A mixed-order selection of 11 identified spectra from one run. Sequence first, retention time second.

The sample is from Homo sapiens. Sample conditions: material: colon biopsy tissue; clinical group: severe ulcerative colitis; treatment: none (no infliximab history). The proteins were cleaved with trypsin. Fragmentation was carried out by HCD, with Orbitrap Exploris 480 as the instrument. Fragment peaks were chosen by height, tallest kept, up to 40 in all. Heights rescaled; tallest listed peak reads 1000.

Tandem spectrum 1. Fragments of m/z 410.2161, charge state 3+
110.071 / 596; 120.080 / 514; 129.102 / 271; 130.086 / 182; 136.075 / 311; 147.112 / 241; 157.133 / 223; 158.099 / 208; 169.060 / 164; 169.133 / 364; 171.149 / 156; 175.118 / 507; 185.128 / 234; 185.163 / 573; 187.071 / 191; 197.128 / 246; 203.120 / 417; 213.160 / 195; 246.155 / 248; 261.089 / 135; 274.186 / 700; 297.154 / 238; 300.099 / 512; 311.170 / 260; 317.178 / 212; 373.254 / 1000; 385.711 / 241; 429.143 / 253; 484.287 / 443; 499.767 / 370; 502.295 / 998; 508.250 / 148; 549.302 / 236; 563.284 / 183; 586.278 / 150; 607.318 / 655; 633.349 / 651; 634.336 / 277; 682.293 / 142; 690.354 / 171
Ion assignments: 147.112: y1 +K | 633.349: y5 | 317.178: y5++ | 385.711: y6++ +H | 499.767: y8++ +VE | 549.302: y9++ +V | 129.102: y1-H2O | 130.086: y1-NH3 | 203.120: a2 | 110.071: imm. H | 120.080: imm. F
Putative peptide: MVVEHPEFLK
ID confidence: very strong
RT (min): 35.1

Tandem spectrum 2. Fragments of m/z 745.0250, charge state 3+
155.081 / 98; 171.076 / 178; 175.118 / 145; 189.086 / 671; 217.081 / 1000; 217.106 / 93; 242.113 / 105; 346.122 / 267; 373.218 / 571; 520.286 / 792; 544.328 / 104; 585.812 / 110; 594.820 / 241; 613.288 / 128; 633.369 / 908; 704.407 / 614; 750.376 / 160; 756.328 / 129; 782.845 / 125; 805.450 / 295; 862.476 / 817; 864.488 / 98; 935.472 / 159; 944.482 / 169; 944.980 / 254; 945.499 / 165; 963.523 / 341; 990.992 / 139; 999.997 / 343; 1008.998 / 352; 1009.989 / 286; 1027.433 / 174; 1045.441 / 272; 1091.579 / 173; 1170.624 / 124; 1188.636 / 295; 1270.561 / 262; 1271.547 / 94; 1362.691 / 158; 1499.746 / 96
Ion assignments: 175.118: y1 +R | 373.218: y3 +PT | 520.286: y4 +F | 633.369: y5 +L | 704.407: y6 +A | 805.450: y7 +T | 862.476: y8 +G | 963.523: y9 +T | 1091.579: y11 +GA | 1188.636: y12 +P | 594.820: y12++ | 1362.691: y14 +SS | 1499.746: y15 +H | 750.376: y15++ | 944.482: y19++ | 1008.998: y20++ +E | 217.081: b2 +SE | 346.122: b3 +E | 1045.441: b10 | 1270.561: b13 +PGA | 1170.624: y12-H2O | 585.812: y12-H2O++ | 935.472: y19-H2O++ | 999.997: y20-H2O++ | 1027.433: b10-H2O | 756.328: b16-H2O++ | 189.086: a2 | 155.081: PG internal | 242.113: SPG internal | 944.980: y19++ M+1
Putative peptide: SEESTTVHSSPGATGTALFPTR
ID confidence: very strong
RT (min): 33.9

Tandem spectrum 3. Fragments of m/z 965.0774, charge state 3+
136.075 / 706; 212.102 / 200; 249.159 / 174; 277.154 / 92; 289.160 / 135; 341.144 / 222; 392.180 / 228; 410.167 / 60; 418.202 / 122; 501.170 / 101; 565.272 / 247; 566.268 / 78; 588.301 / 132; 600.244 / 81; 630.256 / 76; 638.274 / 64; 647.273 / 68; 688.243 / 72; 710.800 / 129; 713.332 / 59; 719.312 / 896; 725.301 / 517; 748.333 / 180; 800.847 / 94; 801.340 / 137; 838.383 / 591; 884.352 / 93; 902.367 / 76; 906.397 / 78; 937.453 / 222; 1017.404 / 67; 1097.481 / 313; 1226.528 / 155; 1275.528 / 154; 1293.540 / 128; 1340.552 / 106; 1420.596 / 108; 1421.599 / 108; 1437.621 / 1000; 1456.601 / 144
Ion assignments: 289.160: y2 +NR | 418.202: y3 +E | 565.272: y4 +F | 725.301: y5 +C[Carbamidomethyl] | 838.383: y6 +L | 937.453: y7 +V | 1097.481: y8 +C[Carbamidomethyl] | 1226.528: y9 +E | 1340.552: y10 +N | 1437.621: y11 +P | 719.312: y11++ | 800.847: y12++ +Y | 277.154: b2 +IY | 392.180: b3 +D | 588.301: b5 +PV | 748.333: b6 +C[Carbamidomethyl] | 906.397: b8 +GT | 1293.540: b12 | 1456.601: b13 +Y | 1420.596: y11-NH3 | 710.800: y11-NH3++ | 1275.528: b12-H2O | 249.159: a2 | 212.102: PN internal | 341.144: PNE internal | 600.244: PNEC[Carbamidomethyl]V internal | 630.256: PVC[Carbamidomethyl]GTD internal | 136.075: imm. Y | 1421.599: y11-NH3 M+1
Putative peptide: IYDPVC[Carbamidomethyl]GTDGNTYPNEC[Carbamidomethyl]VLC[Carbamidomethyl]FENR
ID confidence: very strong
RT (min): 67.5

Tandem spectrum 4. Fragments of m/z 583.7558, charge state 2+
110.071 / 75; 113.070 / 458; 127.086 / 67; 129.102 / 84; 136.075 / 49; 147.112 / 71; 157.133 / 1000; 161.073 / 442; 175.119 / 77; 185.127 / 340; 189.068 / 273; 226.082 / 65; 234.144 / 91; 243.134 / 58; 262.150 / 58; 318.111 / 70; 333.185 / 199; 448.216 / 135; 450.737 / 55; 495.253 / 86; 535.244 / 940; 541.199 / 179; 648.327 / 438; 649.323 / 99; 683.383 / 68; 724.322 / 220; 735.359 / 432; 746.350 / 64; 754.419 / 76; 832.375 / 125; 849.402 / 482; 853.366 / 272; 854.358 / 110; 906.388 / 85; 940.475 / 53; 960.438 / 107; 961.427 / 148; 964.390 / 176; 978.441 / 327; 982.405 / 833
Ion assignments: 175.119: y1 +R | 262.150: y2 +S | 333.185: y3 +A | 448.216: y4 +D | 535.244: y5 +S | 648.327: y6 +I | 735.359: y7 +S | 849.402: y8 +N | 978.441: y9 +E | 189.068: b2 +GM | 318.111: b3 +E | 832.375: y8-NH3 | 960.438: y9-H2O | 161.073: a2
Putative peptide: GMENSISDASR
ID confidence: very strong
RT (min): 12.0

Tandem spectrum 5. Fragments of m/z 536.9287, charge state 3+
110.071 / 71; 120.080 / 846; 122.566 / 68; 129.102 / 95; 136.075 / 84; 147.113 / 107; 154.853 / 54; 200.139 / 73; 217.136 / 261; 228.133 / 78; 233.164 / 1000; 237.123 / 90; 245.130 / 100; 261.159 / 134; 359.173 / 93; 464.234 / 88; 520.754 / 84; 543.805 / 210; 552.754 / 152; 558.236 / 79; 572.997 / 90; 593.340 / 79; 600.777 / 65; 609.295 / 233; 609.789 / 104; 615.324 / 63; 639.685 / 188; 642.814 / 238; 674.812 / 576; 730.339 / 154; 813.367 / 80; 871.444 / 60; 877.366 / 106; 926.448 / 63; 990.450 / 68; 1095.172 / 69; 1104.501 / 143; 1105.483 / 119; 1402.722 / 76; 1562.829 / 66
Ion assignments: 147.113: y1 +K | 464.234: y4 +TTD | 730.339: y6 +HE | 877.366: y7 +M[Oxidation] | 990.450: y8 +L | 1104.501: y9 +N | 552.754: y9++ | 609.295: y10++ +L | 674.812: y11++ +M | 261.159: b2 +FI | 129.102: y1-H2O | 122.566: y2-H2O++ | 813.367: y7-CH4SO | 520.754: y9-CH4SO++ | 600.777: y10-NH3++ | 642.814: y11-CH4SO++ | 233.164: a2 | 200.139: LN-CO internal | 217.136: IM-CO internal | 228.133: LN internal | 245.130: IM internal | 359.173: MLN internal | 110.071: imm. H | 120.080: imm. F
Putative peptide: FIMLNLM[Oxidation]HETTDK
ID confidence: very strong
RT (min): 48.9

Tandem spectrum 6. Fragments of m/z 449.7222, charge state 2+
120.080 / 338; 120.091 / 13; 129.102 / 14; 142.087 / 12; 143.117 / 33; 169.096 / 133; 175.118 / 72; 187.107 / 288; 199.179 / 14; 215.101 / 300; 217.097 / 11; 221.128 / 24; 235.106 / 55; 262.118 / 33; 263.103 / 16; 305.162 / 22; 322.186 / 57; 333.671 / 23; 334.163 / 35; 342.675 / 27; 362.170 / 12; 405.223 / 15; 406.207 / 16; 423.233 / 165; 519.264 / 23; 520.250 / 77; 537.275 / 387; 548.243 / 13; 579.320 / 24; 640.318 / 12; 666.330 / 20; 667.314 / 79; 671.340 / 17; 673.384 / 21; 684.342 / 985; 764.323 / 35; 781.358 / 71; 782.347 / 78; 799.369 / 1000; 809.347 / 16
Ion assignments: 175.118: y1 +R | 322.186: y2 +F | 423.233: y3 +T | 537.275: y4 +N | 684.342: y5 +F | 342.675: y5++ | 799.369: y6 +D | 215.101: b2 +VD | 362.170: b3 +F | 305.162: y2-NH3 | 405.223: y3-H2O | 406.207: y3-NH3 | 519.264: y4-H2O | 520.250: y4-NH3 | 666.330: y5-H2O | 667.314: y5-NH3 | 333.671: y5-H2O++ | 334.163: y5-NH3++ | 781.358: y6-H2O | 782.347: y6-NH3 | 187.107: a2 | 235.106: DF-CO internal | 262.118: FN internal | 263.103: DF internal | 120.080: imm. F
Putative peptide: VDFNTFR
ID confidence: very strong
RT (min): 34.6

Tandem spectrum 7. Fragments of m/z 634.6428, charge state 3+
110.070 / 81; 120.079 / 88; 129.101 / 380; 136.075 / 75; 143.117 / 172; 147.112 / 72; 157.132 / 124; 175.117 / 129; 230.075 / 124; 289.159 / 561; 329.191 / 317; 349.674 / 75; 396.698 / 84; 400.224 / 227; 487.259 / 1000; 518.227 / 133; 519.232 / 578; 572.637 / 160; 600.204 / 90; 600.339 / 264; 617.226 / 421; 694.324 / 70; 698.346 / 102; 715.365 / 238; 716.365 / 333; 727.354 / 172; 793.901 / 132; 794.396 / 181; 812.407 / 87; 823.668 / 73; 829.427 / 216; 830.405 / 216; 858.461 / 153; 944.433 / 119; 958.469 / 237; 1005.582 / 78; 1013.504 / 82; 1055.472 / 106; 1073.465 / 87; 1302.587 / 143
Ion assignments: 175.117: y1 +R | 329.191: y3 +PG | 400.224: y4 +A | 487.259: y5 +S | 600.339: y6 +L | 715.365: y7 +D | 830.405: y8 +D | 944.433: y9 +N | 1073.465: y10 +E | 694.324: y13++ +NSL | 716.365: b7 | 829.427: b8 +L | 958.469: b9 +E | 1302.587: b12 +NDD | 1055.472: y10-H2O | 698.346: b7-H2O | 349.674: b7-H2O++ | 812.407: b8-NH3 | 230.075: ND internal
Putative peptide: KALDSNSLENDDLSAPGR
ID confidence: very strong
RT (min): 26.0

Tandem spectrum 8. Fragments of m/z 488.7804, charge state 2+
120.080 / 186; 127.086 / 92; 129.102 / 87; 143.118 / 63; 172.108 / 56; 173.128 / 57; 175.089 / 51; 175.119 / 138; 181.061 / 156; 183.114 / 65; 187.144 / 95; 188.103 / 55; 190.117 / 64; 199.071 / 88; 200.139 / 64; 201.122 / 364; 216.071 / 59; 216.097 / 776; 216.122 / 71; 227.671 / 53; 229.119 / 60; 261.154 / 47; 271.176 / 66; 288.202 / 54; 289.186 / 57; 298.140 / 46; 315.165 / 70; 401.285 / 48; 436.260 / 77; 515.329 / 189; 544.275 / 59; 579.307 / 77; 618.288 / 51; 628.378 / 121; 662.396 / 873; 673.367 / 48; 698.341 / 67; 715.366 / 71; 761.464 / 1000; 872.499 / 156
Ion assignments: 175.119: y1 +R | 288.202: y2 +L | 401.285: y3 +I | 515.329: y4 +N | 662.396: y5 +F | 761.464: y6 +V | 216.097: b2 +SQ | 315.165: b3 +V | 271.176: y2-NH3 | 872.499: y7-NH3 | 199.071: b2-NH3 | 298.140: b3-NH3 | 188.103: a2 | 120.080: imm. F
Putative peptide: SQVFNILR
ID confidence: very strong
RT (min): 49.9

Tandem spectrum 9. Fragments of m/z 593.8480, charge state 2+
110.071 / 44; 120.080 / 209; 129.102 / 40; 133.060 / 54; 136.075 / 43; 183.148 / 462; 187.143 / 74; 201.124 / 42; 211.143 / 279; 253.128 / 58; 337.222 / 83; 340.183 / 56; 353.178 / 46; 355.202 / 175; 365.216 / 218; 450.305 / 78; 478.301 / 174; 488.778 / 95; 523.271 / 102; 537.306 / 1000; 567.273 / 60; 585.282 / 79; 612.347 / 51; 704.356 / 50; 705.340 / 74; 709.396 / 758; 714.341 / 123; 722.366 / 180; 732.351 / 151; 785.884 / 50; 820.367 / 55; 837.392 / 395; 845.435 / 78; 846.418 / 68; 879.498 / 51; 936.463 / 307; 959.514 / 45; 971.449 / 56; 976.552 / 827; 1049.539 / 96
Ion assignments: 612.347: y6 | 709.396: y7 +P | 355.202: y7++ | 879.498: y9 +GI | 976.552: y10 +P | 488.778: y10++ | 537.306: y11++ +P | 211.143: b2 +IP | 365.216: b4 +PG | 478.301: b5 +I | 183.148: a2 | 337.222: a4 | 450.305: a5
Putative peptide: IPPGIPPGVPSR
ID confidence: very strong
RT (min): 42.2

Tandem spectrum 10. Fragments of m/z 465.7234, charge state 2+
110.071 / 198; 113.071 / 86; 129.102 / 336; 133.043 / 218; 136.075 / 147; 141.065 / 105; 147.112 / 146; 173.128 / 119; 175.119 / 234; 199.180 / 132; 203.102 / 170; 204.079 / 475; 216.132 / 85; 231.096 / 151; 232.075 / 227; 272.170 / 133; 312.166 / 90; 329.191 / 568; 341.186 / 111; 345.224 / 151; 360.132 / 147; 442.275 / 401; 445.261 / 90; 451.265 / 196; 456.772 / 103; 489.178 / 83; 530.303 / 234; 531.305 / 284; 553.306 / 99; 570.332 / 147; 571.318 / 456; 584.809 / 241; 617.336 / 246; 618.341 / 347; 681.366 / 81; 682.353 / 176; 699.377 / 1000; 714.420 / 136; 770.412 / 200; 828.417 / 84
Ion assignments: 175.119: y1 +R | 329.191: y3 +PG | 442.275: y4 +L | 571.318: y5 +E | 699.377: y6 +Q | 770.412: y7 +A | 232.075: b2 +C[Carbamidomethyl]A | 360.132: b3 +Q | 489.178: b4 +E | 312.166: y3-NH3 | 553.306: y5-H2O | 681.366: y6-H2O | 682.353: y6-NH3 | 341.186: y6-H2O++ | 133.043: a1 | 204.079: a2
Putative peptide: C[Carbamidomethyl]AQELPGR
ID confidence: very strong
RT (min): 9.5

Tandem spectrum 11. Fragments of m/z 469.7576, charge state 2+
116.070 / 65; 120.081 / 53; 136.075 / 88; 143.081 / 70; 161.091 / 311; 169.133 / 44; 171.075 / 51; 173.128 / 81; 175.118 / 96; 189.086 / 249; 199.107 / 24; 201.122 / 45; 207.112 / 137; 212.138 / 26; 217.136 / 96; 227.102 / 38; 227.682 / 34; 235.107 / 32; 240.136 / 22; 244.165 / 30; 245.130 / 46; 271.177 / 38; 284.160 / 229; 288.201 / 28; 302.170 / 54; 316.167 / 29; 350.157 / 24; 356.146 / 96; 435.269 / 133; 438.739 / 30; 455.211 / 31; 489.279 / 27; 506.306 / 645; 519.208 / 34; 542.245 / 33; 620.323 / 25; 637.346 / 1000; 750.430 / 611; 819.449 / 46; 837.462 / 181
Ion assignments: 175.118: y1 +R | 288.201: y2 +L | 435.269: y3 +F | 506.306: y4 +A | 637.346: y5 +M | 750.430: y6 +L | 837.462: y7 +S | 189.086: b2 +TS | 302.170: b3 +L | 271.177: y2-NH3 | 489.279: y4-NH3 | 620.323: y5-NH3 | 819.449: y7-H2O | 171.075: b2-H2O | 284.160: b3-H2O | 161.091: a2 | 173.128: SL-CO internal | 201.122: SL internal | 217.136: LM-CO internal | 245.130: LM internal | 316.167: LMA internal | 120.081: imm. F
Putative peptide: TSLMAFLR
ID confidence: very strong
RT (min): 68.5